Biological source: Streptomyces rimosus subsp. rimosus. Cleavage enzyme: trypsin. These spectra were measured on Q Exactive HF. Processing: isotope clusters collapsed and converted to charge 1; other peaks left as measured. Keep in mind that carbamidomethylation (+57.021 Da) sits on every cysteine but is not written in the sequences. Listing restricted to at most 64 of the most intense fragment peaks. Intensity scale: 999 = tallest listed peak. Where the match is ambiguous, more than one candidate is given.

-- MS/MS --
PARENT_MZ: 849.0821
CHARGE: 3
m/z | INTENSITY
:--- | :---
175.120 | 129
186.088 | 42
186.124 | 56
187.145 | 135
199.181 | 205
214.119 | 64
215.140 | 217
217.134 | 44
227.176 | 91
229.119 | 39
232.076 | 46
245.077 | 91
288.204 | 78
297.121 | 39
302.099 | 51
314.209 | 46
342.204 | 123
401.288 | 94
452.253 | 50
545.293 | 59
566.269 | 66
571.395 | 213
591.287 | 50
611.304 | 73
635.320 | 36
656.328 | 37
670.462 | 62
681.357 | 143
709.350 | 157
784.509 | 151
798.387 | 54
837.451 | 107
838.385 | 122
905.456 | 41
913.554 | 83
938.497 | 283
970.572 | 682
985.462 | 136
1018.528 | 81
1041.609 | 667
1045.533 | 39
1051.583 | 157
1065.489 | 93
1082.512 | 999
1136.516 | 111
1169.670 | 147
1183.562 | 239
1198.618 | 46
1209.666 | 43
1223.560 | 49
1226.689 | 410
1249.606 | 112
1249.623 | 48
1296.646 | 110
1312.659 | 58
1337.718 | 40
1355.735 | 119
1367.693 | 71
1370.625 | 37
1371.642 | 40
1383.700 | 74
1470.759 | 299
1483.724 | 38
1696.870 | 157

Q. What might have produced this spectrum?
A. DANHKPELICALTPFEGLCGFR
Conf.: confident

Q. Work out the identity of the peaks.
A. {"175.120": "y1", "566.269": "b5", "709.350": "y6", "838.385": "y7", "905.456": "b8", "985.462": "y8", "1018.528": "b9", "1045.533": "y18-H2O^2+", "1065.489": "y9-NH3", "1082.512": "y9", "1183.562": "y10", "1249.606": "b11", "1296.646": "y11", "1367.693": "y12"}